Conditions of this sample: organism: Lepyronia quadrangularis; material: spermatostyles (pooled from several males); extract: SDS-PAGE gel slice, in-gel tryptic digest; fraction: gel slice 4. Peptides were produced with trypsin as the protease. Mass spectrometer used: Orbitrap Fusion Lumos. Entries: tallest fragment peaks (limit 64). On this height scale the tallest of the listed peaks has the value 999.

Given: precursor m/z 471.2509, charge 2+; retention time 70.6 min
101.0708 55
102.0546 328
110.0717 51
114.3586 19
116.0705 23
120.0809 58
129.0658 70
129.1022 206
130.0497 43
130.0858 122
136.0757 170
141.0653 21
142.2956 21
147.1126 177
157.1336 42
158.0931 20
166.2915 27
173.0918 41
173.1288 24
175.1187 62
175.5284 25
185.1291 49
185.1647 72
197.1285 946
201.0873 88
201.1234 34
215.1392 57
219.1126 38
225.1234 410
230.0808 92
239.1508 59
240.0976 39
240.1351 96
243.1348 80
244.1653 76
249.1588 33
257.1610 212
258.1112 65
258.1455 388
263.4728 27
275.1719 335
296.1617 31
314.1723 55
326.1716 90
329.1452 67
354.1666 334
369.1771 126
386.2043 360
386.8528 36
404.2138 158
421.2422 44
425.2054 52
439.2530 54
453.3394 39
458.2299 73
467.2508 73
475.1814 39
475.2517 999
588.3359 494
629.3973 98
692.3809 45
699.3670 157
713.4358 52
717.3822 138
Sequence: [Gln->pyro-Glu]-QLEIEAQK
Assignment confidence: leaning, 70%
Other candidates: [Gln->pyro-Glu]-QLEIAEQK (doubtful, 30%)
Identified fragments, taking the likeliest candidate:
  475.2517 y4
  197.1285 a2
  588.3359 y5
  225.1234 b2
  258.1455 y2-NH3
  275.1719 y2
  354.1666 b3
  102.0546 Imm-E
  257.1610 y2-H2O
  129.1022 y1-H2O
  147.1126 y1
  699.3670 y6-H2O
  717.3822 y6
  130.0858 y1-NH3
  326.1716 a3
  201.0873 int EA
  243.1348 int LE
  458.2299 y4-NH3
  467.2508 b4
  329.1452 int EAQ
  215.1392 int LE-CO
  101.0708 Imm-Q
  314.1723 int IEA
  439.2530 a4
  173.0918 int EA-CO
  296.1617 int IEA-H2O